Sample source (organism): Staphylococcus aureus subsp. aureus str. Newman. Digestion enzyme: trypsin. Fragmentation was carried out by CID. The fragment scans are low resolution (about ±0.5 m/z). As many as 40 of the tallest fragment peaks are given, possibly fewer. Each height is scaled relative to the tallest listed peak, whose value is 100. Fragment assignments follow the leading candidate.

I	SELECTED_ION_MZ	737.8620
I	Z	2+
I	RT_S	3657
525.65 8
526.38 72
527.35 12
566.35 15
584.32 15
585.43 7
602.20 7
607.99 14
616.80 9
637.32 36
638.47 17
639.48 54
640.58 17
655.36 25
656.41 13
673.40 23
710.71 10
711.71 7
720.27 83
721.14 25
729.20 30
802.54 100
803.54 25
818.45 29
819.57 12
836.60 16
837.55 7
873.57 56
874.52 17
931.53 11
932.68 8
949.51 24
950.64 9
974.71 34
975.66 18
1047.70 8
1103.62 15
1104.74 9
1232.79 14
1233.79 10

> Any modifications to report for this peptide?
Yes, it bears a heavy SILAC label on K12.

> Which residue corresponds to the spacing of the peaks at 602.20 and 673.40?
The spacing comes out at 71.20. That corresponds to alanine (A), residue mass 71.04.

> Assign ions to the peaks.
526.38: y4 | 639.48: y5 +I | 802.54: y6 +Y | 873.57: y7 +A | 974.71: y8 +T | 1103.62: y9 +E | 1232.79: y10 +E | 602.20: b5 | 673.40: b6 +A | 836.60: b7 +Y | 949.51: b8 +I | 584.32: b5-18 | 655.36: b6-18 | 818.45: b7-18 | 931.53: b8-18 | 729.20: prec-18(2+) | 527.35: y4 13C | 585.43: b5-18 13C | 640.58: y5 13C | 656.41: b6-18 13C | 803.54: y6 13C | 819.57: b7-18 13C | 837.55: b7 13C | 874.52: y7 13C | 932.68: b8-18 13C | 950.64: b8 13C | 975.66: y8 13C | 1104.74: y9 13C | 1233.79: y10 13C

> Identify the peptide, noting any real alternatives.
EIEETAYINQEK(+8)
Probability: 99%

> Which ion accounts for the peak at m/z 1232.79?
You are looking at y10 at m/z 1232.79, which corresponds to the last 10 residues (EETAYINQEK), charge 1+.